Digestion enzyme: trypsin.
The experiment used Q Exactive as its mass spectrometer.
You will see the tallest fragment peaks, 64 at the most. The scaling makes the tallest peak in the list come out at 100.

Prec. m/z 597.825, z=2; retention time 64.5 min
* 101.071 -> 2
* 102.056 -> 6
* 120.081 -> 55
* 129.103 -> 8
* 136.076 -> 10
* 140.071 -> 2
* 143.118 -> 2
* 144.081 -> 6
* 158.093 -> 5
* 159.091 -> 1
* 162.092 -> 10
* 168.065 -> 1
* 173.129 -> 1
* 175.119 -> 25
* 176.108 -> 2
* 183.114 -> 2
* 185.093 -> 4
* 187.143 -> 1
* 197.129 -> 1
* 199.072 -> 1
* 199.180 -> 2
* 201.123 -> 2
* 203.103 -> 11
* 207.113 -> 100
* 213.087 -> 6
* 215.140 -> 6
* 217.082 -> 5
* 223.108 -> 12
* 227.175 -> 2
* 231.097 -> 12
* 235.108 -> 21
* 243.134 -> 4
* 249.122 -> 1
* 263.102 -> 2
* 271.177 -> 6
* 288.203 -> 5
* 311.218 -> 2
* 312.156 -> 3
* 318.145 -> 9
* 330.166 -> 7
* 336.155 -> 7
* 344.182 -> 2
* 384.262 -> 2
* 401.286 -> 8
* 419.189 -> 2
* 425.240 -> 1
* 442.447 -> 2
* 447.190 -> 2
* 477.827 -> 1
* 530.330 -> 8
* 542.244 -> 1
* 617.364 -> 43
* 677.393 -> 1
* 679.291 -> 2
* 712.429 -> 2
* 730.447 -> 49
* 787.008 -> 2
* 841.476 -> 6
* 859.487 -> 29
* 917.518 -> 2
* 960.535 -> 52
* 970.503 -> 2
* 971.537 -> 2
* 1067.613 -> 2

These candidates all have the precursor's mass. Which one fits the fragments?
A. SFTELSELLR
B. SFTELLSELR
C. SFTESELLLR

SFTELSELLR, candidate A.

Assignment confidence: 0.99
Annotation: 102.06 [imm(E)] | 120.08 [imm(F)] | 158.09 [y(1)-NH3] | 173.13 [int. LS-CO] | 175.12 [y(1)] | 183.11 [int. LS-H2O] | 199.07 [int. SE-H2O] | 199.18 [int. LL-CO] | 201.12 [int. LS] | 203.10 [int. TE-CO] | 207.11 [a(2)] | 213.09 [int. TE-H2O] | 215.14 [int. EL-CO] | 217.08 [int. SE] | 227.18 [int. LL] | 231.10 [int. TE] | 235.11 [b(2)] | 243.13 [int. EL] | 249.12 [int. FT] | 271.18 [y(2)-NH3] | 288.20 [y(2)] | 312.16 [int. ELS-H2O] | 318.15 [b(3)-H2O] | 330.17 [int. ELS] | 336.16 [b(3)] | 344.18 [int. TEL] | 384.26 [y(3)-NH3] | 401.29 [y(3)] | 447.19 [b(4)-H2O] | 530.33 [y(4)] | 617.36 [y(5)] | 712.43 [y(6)-H2O] | 730.45 [y(6)] | 841.48 [y(7)-H2O] | 859.49 [y(7)] | 960.54 [y(8)]